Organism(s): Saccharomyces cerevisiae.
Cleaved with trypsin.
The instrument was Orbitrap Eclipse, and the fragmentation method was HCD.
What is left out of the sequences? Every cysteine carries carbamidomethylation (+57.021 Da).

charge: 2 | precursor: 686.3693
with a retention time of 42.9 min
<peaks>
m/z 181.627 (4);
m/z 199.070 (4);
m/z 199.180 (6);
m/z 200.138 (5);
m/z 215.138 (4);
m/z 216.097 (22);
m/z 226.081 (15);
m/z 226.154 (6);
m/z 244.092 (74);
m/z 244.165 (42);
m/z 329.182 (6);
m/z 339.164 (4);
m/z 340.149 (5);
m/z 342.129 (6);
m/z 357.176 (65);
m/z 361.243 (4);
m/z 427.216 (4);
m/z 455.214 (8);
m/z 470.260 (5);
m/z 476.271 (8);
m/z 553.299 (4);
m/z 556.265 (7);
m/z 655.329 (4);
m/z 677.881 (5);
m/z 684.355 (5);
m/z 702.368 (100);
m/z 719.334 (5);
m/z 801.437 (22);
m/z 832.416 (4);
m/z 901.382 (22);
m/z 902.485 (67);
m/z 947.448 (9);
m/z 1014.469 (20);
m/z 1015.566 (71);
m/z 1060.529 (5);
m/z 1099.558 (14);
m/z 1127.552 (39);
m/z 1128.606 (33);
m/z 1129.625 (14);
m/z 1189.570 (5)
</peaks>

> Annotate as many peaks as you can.
y(3): 361.243
y(4): 476.271
y(6): 702.368
y(7): 801.437
y(8): 902.485
y(9): 1015.566
b(2): 244.092
b(3): 357.176
b(4): 470.260
y(6)-H2O: 684.355
b(2)-H2O: 226.081
b(3)-H2O: 339.164
b(3)-NH3: 340.149
b(5)-H2O: 553.299
a(2): 216.097
a(3): 329.182
internal IT: 215.138
internal PED: 342.129
internal TVPE: 427.216
internal PEDL: 455.214

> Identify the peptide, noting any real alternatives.
NEIITVPEDLTK, probability 99%